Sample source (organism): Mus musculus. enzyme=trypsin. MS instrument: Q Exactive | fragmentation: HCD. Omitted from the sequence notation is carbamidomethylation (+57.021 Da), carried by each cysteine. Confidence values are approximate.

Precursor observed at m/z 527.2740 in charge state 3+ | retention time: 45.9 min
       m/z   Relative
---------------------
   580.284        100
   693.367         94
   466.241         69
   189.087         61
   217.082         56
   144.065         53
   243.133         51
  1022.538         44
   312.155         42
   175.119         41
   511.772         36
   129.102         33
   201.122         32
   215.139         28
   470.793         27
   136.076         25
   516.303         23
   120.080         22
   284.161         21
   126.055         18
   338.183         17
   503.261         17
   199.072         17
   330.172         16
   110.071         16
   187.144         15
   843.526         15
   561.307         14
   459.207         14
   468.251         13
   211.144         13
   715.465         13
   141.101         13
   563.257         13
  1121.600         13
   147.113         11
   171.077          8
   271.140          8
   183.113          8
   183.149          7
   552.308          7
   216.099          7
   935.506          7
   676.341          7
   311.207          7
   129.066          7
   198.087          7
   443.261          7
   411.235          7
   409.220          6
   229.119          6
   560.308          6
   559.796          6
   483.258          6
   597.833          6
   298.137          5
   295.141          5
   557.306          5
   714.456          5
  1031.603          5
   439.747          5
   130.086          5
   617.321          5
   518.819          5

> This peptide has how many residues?
A total of 13 residues.

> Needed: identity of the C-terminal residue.
Arginine, written R.

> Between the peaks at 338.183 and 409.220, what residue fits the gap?
gap=71.037; residue=alanine (A); residue mass=71.037

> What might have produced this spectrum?
- DTIEVSK(gg)LNGAYR | 0.99

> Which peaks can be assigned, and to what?
175.119 y1 +R, 338.183 y2 +Y, 409.220 y3 +A, 466.241 y4 +G, 580.284 y5 +N, 693.367 y6 +L, 935.506 y7 +K(gg), 1022.538 y8 +S, 511.772 y8++, 1121.600 y9 +V, 561.307 y9++, 217.082 b2 +DT, 459.207 b4 +IE, 563.257 y5-NH3, 676.341 y6-NH3, 503.261 y8-NH3++, 199.072 b2-H2O, 312.155 b3-H2O, 189.087 a2, 129.066 internal GA, 187.144 internal TI-CO, 201.122 internal EV-CO, 215.139 internal TI, 229.119 internal EV, 243.133 internal IE, 443.261 internal SK(gg)L, 557.306 internal SK(gg)LN, 136.076 Imm-Y

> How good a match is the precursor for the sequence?
theoretical_mz=527.2740; error=0.0 ppm.

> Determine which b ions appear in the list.
b2 and b4.

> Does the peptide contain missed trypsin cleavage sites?
Count: 0.